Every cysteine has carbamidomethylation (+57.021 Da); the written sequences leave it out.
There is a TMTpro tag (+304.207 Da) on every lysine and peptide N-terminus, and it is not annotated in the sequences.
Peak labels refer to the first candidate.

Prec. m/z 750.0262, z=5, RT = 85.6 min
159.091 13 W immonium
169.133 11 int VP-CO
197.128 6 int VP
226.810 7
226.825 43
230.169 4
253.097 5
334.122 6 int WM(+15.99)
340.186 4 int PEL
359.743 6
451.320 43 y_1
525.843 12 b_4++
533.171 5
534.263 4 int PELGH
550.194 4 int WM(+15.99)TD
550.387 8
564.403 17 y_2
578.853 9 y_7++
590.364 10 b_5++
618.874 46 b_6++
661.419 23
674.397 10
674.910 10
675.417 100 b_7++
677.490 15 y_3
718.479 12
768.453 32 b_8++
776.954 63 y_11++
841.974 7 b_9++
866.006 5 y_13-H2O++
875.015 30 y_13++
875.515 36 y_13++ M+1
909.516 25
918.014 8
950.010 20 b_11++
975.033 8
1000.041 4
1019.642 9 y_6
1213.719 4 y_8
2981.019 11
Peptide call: LKAEEGIWM(+15.99)TDVPVPELGHNDLLIK, probability 0.99
PTMs: oxidation on M9 | Elemental formula: C152[13C]21H280N34[15N]6O48S | Mass error: +0.0 ppm | Share of listed intensity explained: 73% | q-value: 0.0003

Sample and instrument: The proteins had been digested by trypsin. Instrument of acquisition: Orbitrap Fusion Lumos.